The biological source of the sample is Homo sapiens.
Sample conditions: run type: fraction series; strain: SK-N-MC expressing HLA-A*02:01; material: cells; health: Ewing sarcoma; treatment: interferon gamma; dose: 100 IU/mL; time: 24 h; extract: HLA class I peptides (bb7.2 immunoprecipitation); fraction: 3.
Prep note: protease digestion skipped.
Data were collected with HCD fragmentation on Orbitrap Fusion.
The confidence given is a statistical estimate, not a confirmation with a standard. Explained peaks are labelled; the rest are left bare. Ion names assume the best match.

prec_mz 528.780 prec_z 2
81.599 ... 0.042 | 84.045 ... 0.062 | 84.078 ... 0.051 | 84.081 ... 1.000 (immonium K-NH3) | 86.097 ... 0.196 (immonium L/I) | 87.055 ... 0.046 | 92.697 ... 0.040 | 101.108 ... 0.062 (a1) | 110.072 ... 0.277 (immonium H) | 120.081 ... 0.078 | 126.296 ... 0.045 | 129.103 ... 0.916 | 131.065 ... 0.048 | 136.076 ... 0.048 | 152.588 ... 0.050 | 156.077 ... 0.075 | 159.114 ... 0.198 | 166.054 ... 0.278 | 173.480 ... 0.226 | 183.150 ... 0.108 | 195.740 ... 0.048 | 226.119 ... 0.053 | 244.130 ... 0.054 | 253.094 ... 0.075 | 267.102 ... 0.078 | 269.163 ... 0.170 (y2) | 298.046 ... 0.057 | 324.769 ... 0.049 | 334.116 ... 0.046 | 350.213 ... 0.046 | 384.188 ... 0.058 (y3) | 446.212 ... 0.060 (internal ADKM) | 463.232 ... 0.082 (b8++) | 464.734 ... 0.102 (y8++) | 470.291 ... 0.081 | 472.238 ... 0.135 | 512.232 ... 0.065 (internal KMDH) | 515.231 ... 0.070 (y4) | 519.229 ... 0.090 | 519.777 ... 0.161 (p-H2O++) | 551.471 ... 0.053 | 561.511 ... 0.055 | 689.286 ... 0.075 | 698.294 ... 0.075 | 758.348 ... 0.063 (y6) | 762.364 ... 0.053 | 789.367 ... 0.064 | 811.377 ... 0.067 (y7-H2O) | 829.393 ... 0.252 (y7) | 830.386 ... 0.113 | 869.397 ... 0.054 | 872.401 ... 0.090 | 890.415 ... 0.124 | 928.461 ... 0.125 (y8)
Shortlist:
- KVADKMDHL	0.99
Calculated monoisotopic mass: 1055.5434 Da; Intensity explained: 42%; Bonds covered: 7 of 8; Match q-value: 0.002; Protein's organism: Homo sapiens; Precursor neutral mass: 1055.545 Da; Stretches of unproven order: D4-K5